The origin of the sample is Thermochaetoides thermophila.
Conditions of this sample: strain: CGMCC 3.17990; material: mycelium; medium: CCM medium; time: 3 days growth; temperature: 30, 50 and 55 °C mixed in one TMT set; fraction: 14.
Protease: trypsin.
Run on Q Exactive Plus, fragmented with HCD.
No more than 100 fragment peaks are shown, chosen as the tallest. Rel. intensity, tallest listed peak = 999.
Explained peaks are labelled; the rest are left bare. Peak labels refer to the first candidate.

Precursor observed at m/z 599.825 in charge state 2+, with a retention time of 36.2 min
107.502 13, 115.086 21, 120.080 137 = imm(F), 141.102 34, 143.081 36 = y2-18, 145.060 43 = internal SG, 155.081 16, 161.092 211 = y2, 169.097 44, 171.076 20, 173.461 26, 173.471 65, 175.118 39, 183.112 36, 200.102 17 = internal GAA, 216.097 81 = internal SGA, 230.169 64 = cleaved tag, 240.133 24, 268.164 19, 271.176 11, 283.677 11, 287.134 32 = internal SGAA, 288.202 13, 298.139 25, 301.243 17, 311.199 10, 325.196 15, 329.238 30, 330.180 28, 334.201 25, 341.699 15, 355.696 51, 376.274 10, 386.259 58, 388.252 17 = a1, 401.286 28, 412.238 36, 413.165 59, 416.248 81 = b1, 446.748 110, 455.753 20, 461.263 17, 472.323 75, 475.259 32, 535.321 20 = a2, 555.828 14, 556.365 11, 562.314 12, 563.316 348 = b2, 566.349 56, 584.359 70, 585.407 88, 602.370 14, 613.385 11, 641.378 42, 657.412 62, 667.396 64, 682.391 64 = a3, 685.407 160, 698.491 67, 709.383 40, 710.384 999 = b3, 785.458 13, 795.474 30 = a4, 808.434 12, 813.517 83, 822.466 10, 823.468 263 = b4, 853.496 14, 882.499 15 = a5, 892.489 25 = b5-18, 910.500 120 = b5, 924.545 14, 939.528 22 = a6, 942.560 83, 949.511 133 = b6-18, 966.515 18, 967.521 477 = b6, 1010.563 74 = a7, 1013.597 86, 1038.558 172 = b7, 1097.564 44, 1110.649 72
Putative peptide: [+229.1629]-WFFISGAAA
P(correct): 99%
Chemical formula: C57[13C]4H84N11[15N]O13
Monoisotopic mass: 1197.6385 Da
Intensity explained: 61%
Cleavages seen: 7 of 8
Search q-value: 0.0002
Source protein: Inorganic pyrophosphatase (CTHT_0054290, G0SBP3)
Precursor neutral mass: 1197.635 Da
Probable second peptide in the scan: [+229.1629]-VGPTTPAEDLLALLR, charge 3, m/z 599.02; its peaks: 175.118 y1; 288.202 y2; 386.259 b2; 401.286 y3; 472.323 y4; 584.359 b4; 585.407 y5; 685.407 b5; 698.491 y6; 813.517 y7; 853.496 b7; 942.560 y8; 1013.597 y9; 1097.564 b9; 1110.649 y10